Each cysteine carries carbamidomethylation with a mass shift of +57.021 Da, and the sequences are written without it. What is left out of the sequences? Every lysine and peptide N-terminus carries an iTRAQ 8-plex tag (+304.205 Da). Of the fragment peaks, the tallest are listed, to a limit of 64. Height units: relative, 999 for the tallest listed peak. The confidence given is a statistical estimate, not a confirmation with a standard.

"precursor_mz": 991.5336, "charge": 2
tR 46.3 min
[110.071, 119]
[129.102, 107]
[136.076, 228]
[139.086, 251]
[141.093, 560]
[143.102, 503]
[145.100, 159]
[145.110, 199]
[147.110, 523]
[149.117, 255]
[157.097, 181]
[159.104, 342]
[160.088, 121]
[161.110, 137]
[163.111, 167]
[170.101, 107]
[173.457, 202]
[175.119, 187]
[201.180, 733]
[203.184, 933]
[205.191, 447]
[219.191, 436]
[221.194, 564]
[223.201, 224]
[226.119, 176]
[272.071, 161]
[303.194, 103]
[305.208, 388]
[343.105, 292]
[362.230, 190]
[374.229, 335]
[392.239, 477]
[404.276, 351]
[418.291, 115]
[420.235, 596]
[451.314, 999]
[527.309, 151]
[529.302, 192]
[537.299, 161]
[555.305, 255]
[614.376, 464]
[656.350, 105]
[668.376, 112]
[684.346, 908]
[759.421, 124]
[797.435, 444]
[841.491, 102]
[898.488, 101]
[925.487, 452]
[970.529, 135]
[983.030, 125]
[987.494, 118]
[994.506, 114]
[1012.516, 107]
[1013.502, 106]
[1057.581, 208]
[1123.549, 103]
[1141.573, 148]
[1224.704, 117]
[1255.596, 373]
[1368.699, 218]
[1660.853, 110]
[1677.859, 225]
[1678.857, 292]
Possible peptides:
1. SYELQSENLYK [0.99]
PTMs: only the fixed ones; Elemental formula: C75[13C]14H140N20[15N]2O28; Matched intensity: 36%; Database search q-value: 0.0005; Observed mass: 1981.053 Da
Assignments:
- 451.314: y1
- 684.346: b3
- 392.239: b1
- 614.376: y2
- 925.487: b5
- 797.435: b4
- 1255.596: b8
- 555.305: b2
- 136.076: Imm-Y
- 1368.699: b9
- 1057.581: y6
- 529.302: y6^2+
- 537.299: b2-18
- 527.309: a2
- 1141.573: b7
- 970.529: y5
- 983.030: parent-17^2+
- 994.506: b6-18
- 1012.516: b6
- 656.350: a3
- 1123.549: b7-18
- 841.491: y4

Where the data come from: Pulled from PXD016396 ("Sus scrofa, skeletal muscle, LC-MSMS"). Source organism: Sus scrofa domesticus. Digestion protease: trypsin. Acquisition: HCD on Orbitrap Fusion.